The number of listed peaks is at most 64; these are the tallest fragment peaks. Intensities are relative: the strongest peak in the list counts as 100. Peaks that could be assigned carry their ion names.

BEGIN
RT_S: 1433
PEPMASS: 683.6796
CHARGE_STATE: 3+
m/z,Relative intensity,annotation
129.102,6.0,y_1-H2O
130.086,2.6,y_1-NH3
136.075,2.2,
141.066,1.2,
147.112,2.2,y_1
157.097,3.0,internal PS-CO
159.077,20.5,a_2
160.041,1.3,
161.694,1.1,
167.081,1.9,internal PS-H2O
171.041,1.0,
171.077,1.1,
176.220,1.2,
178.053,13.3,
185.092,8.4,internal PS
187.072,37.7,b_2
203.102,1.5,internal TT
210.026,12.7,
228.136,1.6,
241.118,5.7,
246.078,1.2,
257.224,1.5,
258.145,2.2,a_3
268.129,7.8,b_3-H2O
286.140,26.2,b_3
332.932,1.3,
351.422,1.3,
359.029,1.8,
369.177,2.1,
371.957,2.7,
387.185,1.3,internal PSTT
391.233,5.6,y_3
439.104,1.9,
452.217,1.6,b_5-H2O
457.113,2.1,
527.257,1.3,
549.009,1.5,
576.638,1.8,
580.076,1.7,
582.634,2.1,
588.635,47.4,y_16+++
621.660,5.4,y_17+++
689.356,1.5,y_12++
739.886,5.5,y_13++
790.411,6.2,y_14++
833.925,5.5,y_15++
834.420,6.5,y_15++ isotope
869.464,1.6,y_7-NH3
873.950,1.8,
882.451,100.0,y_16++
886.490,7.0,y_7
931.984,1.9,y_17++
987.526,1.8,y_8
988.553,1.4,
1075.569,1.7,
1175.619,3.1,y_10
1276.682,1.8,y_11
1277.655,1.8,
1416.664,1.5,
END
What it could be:
#1 DAVPSTTTTTSTPNRQPFK | 0.99
Modifications: none | Elemental formula: C87H141N25O32 | Calculated monoisotopic mass: 2048.0174 Da | Cleavages seen: 12 of 18 | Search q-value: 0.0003 | Species: Dictyostelium discoideum | Measured neutral mass: 2048.017 Da

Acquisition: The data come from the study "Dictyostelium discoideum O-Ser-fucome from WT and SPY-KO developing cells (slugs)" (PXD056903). organism=Dictyostelium discoideum. Sample conditions: strain: AX3; genotype: wild type; treatment: immunoprecipitation with anti-O-Ser-fucose antibody; extract: anti-FOS immunoprecipitate. Enzyme used for proteolysis: trypsin. MS/MS on Q Exactive Plus, fragmentation by HCD.